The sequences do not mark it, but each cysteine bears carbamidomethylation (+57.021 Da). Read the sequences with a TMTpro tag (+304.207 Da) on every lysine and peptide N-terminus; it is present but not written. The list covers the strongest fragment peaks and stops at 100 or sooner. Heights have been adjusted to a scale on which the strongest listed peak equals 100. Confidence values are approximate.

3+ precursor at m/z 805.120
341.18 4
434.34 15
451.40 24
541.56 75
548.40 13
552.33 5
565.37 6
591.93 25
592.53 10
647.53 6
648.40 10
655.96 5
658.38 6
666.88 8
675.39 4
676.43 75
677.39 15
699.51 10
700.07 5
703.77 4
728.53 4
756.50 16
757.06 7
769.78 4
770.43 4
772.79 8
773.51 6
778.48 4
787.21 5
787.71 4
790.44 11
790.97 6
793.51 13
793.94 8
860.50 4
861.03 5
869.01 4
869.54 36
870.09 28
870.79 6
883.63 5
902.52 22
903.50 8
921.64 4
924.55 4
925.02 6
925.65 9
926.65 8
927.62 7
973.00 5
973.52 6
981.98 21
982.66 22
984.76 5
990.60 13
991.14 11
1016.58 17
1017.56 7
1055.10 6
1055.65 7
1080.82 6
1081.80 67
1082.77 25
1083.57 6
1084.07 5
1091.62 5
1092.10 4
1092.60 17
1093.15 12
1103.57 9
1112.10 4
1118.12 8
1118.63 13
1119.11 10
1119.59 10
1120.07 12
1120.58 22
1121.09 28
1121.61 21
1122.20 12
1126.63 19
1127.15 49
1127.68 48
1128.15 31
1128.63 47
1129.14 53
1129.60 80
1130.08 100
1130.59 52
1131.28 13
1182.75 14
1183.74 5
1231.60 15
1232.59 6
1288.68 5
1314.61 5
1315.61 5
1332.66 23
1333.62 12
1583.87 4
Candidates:
#1 ENQPENSQTPTKK, 0.99
PTMs: only the fixed ones | Monoisotopic mass: 2412.3430 Da | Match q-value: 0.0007 | Precursor neutral mass: 2412.338 Da | Residues whose order the peaks leave open: none
Peak labels:
676.43	b(3)
541.56	y(4)^2
1081.80	y(4)
869.54	y(10)^2
1082.77	y(4) isotope
591.93	y(5)^2
451.40	y(1)
1332.66	b(9)
902.52	b(5)
1016.58	b(6)
756.50	y(8)^2 or b(4)-NH3
677.39	b(3) isotope
1231.60	b(8)
434.34	b(1)
1182.75	y(5)
990.60	y(12)^2
548.40	b(2)
1333.62	b(9) isotope
699.51	y(7)^2
648.40	a(3)
1103.57	b(7)
666.88	b(9)^2
903.50	b(5) isotope
1017.56	b(6) isotope
1232.59	b(8) isotope
773.51	b(4)
883.63	y(2)
552.33	b(7)^2
984.76	y(3)
1183.74	y(5) isotope
655.96	y(6)^2

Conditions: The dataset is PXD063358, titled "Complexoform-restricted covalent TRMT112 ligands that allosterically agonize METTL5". Derived from Homo sapiens. The sample: strain: Ramos; material: cells; extract: streptavidin enrichment of probe-labelled proteins (protein-directed ABPP); method: TMT multiplex, MS3, Orbitrap; multiplexed conditions: DMSO or competitors FWG-1A, FWG-1B, FWG-2A, FWG-2B (50 µM, 3 h) followed by alkyne probes FWG-3A, FWG-3B, FWG-4A, FWG-4B (10 µM, 1 h); fraction: 06. The digestion used trypsin. The method of fragmentation was CID. MS2 resolution: low (0.5 m/z tolerance).